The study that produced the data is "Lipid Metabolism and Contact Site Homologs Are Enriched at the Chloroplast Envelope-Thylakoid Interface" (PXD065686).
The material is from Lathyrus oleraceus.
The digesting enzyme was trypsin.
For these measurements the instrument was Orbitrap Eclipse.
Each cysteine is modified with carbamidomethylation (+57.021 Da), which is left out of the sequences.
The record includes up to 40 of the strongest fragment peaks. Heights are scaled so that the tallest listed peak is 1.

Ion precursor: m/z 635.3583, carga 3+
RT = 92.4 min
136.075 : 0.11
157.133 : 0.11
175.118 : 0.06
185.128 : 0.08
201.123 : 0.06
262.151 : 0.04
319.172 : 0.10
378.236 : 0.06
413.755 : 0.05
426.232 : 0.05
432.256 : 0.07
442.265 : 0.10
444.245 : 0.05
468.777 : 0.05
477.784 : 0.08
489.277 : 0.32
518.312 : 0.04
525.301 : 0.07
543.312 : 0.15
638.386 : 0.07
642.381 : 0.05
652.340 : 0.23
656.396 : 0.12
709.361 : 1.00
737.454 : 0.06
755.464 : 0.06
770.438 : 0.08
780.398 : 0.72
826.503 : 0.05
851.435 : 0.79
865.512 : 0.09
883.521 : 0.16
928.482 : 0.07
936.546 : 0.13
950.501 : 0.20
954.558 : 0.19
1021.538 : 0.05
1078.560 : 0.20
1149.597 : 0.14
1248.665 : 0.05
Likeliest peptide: LATSAVIVAGAVAAGYGLGSR (very strong, 99%)
PTMs: none
Calculated mass: 1903.0527 Da
Intensity explained: 90%
Bonds covered: 17 of 20
Precursor neutral mass: 1903.053 Da
Peak identities:
136.075 : 0.11 = Y immonium
157.133 : 0.11 = a2
175.118 : 0.06 = y1
185.128 : 0.08 = b2
201.123 : 0.06 = n/a
262.151 : 0.04 = y2
319.172 : 0.10 = y3
378.236 : 0.06 = n/a
413.755 : 0.05 = n/a
426.232 : 0.05 = b5-18
432.256 : 0.07 = y4
442.265 : 0.10 = n/a
444.245 : 0.05 = b5
468.777 : 0.05 = n/a
477.784 : 0.08 = n/a
489.277 : 0.32 = y5
518.312 : 0.04 = n/a
525.301 : 0.07 = b6-18
543.312 : 0.15 = b6
638.386 : 0.07 = b7-18
642.381 : 0.05 = n/a
652.340 : 0.23 = y6
656.396 : 0.12 = b7
709.361 : 1.00 = y7
737.454 : 0.06 = b8-18
755.464 : 0.06 = b8
770.438 : 0.08 = n/a
780.398 : 0.72 = y8
826.503 : 0.05 = b9
851.435 : 0.79 = y9
865.512 : 0.09 = b10-18
883.521 : 0.16 = b10
928.482 : 0.07 = n/a
936.546 : 0.13 = b11-18
950.501 : 0.20 = y10
954.558 : 0.19 = b11
1021.538 : 0.05 = y11
1078.560 : 0.20 = y12
1149.597 : 0.14 = y13
1248.665 : 0.05 = y14